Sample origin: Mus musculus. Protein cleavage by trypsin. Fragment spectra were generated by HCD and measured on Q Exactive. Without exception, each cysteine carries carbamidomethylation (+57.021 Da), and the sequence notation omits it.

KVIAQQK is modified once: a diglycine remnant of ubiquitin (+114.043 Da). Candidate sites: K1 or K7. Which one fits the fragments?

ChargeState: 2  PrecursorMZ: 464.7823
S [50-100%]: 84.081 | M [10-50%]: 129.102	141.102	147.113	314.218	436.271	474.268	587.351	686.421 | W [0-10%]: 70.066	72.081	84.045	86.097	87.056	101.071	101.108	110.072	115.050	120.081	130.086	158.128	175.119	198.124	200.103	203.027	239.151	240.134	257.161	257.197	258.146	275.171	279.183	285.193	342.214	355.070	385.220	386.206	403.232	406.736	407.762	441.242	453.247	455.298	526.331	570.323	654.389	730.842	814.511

The answer is K1, corresponding to K(+114.04)VIAQQK. y(1) at 147.113, y(4) at 474.268 and y(5) at 587.351 can be explained by K1 but not by K7.

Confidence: 99%
Fragment assignments: 84.081 (imm(K-NH3)); 587.351 (y(5)); 129.102 (y(1)-H2O); 474.268 (y(4)); 314.218 (a(2)); 147.113 (y(1)); 686.421 (y(6)); 342.214 (b(2)); 455.298 (b(3)); 258.146 (y(2)-NH3); 275.171 (y(2)); 257.161 (y(2)-H2O); 101.071 (imm(Q)); 130.086 (y(1)-NH3); 84.045 (imm(Q-NH3)); 386.206 (y(3)-NH3); 570.323 (y(5)-NH3); 385.220 (y(3)-H2O); 86.097 (imm(L/I)); 403.232 (y(3)); 72.081 (imm(V)); 526.331 (b(4)); 654.389 (b(5)); 101.108 (imm(K))